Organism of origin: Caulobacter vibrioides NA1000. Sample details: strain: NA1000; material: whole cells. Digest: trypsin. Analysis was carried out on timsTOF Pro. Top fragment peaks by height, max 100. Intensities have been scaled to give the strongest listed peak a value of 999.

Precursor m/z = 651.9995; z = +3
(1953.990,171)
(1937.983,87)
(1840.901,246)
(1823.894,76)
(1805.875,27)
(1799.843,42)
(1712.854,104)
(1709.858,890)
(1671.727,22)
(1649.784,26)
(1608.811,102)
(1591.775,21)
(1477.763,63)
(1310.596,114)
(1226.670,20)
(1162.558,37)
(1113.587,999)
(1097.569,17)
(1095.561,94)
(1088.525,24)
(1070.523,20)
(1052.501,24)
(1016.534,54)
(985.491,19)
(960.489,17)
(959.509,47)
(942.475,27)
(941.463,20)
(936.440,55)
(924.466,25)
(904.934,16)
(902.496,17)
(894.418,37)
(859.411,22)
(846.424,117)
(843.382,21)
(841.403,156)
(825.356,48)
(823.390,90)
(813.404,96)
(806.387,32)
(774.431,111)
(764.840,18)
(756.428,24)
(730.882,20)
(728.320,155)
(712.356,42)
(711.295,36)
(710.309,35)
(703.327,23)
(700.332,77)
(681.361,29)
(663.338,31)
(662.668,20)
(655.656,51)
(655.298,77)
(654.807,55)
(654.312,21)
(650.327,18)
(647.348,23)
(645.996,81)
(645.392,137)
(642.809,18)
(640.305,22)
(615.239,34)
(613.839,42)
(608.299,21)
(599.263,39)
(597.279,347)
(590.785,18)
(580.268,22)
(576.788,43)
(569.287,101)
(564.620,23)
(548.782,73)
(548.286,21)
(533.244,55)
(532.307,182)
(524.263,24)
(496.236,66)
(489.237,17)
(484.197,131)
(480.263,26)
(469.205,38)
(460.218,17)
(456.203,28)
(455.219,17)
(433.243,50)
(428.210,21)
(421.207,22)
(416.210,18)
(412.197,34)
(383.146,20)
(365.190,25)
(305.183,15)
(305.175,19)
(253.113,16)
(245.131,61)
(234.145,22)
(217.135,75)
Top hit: LMTMNHIPGGQELVQASK
Match probability: 0.50
Alternative assignments: LMTMNHLPGGQELVQASK, probability 0.50
Leucine and isoleucine cannot be told apart here.
Measured neutral mass: 1952.977 Da
Assigned peaks (top candidate):
m/z 234.145: y2
m/z 305.183: y3
m/z 433.243: y4
m/z 532.307: y5
m/z 645.392: y6
m/z 774.431: y7
m/z 902.496: y8
m/z 959.509: y9
m/z 480.263: y9++
m/z 1016.534: y10
m/z 1113.587: y11
m/z 1226.670: y12
m/z 613.839: y12++
m/z 1477.763: y14
m/z 1608.811: y15
m/z 1709.858: y16
m/z 1840.901: y17
m/z 245.131: b2
m/z 728.320: b6
m/z 841.403: b7
m/z 421.207: b7++
m/z 1052.501: b10
m/z 590.785: b11++
m/z 655.298: b12++
m/z 416.210: y4-NH3
m/z 756.428: y7-H2O
m/z 942.475: y9-NH3
m/z 1095.561: y11-H2O
m/z 548.286: y11-H2O++
m/z 548.782: y11-NH3++
m/z 730.882: y14-NH3++
m/z 1591.775: y15-NH3
m/z 846.424: y16-H2O++
m/z 1823.894: y17-NH3
m/z 710.309: b6-H2O
m/z 711.295: b6-NH3
m/z 823.390: b7-H2O
m/z 412.197: b7-H2O++
m/z 489.237: b9-H2O++
m/z 1162.558: b11-H2O
m/z 703.327: b13-NH3++
m/z 217.135: a2
m/z 813.404: a7
m/z 645.996: precursor-H2O+++
m/z 1953.990: precursor
m/z 365.190: internal NHI
m/z 383.146: internal MNH
m/z 428.210: internal GQEL
m/z 469.205: internal PGGQE
m/z 484.197: internal TMNH